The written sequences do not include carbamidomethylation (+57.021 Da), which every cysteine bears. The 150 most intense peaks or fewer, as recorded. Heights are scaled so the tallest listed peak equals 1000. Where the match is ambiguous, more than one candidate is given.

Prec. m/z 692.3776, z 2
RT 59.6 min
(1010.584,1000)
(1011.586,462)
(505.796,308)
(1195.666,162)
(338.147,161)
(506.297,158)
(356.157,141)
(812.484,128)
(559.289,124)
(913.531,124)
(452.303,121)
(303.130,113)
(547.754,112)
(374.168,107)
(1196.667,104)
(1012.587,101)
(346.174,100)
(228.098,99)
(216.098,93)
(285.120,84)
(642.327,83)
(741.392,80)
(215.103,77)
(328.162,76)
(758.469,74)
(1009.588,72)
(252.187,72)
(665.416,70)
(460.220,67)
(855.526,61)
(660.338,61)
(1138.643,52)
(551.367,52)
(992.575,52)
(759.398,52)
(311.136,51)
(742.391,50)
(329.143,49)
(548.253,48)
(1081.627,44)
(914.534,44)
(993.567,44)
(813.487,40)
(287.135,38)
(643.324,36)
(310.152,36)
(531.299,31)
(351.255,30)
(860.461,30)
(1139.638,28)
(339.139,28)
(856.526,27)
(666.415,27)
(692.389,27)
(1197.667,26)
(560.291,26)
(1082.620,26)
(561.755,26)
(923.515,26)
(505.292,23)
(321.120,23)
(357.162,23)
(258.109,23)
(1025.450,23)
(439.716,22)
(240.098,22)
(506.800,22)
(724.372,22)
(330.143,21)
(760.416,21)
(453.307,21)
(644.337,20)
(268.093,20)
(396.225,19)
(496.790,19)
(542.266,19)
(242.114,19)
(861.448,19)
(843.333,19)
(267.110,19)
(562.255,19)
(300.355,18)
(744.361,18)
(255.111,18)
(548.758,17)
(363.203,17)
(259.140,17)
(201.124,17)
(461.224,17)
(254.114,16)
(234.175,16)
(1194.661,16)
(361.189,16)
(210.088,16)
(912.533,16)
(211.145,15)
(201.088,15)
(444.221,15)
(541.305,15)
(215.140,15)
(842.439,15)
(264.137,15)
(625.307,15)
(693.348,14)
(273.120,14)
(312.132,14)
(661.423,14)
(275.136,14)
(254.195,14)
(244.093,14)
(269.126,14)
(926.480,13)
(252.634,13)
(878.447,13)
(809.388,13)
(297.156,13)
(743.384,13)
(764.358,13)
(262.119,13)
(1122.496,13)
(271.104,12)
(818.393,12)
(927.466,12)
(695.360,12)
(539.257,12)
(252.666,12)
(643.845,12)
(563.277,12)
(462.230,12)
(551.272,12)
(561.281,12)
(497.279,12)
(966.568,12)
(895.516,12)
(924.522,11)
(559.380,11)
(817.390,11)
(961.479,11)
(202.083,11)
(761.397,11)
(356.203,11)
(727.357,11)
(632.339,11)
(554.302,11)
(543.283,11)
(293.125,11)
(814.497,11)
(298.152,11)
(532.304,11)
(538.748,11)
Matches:
- STGGAPTFNVTVTK(+4) (99%)
Chemical formula: C60H94[2H]4N16O21
Intensity explained: 64%
Bond coverage: 11 of 13
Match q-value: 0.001
Taxon: Homo sapiens
Measured neutral mass: 1382.741 Da
Stretches of unproven order: S1-T2, T13-K14
Peak identities:
internal VT	201.12
internal TGG	216.10
b3-18	228.10
y2-18	234.18
y2	252.19
internal FN	262.12
a4	275.14
b4-18	285.12
internal TGGA	287.14
b4	303.13
a5	346.17
y3	351.26
b5-18	356.16
b5-18 iso1	357.16
internal FNV	361.19
b5	374.17
y4	452.30
y4 iso1	453.31
internal PTFN	460.22
internal PTFN iso1	461.22
y9-18^2	496.79
y9-17^2	497.28
y9^2	505.80
y9^2 iso1	506.30
y9^2 iso2	506.80
y5	551.37
internal PTFNV	559.29
internal PTFNV iso1	560.29
internal PTFNVT	660.34
y6	665.42
y6 iso1	666.42
y7	812.48
y7 iso1	813.49
y7 iso2	814.50
y8-18	895.52
y8	913.53
y8 iso1	914.53
y9-18	992.58
y9	1010.58
y9 iso1	1011.59
y9 iso2	1012.59
y10	1081.63
y11	1138.64
y11 iso1	1139.64
y12	1195.67
y12 iso1	1196.67
y12 iso2	1197.67

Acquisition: Source species: Homo sapiens. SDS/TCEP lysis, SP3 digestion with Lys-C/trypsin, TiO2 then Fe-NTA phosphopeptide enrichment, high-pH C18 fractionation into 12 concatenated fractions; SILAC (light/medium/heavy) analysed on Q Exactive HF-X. Experimental condition: strain: Jurkat (CD22BBz CAR clone) co-incubated with NALM6; material: cells; time: 15 min co-incubation; extract: phosphopeptides (TiO2 and Fe-NTA enrichment); fraction: high pH fraction 11. Proteins were cut into peptides with trypsin. Instrument used: Q Exactive HF-X. Fragmentation used: HCD.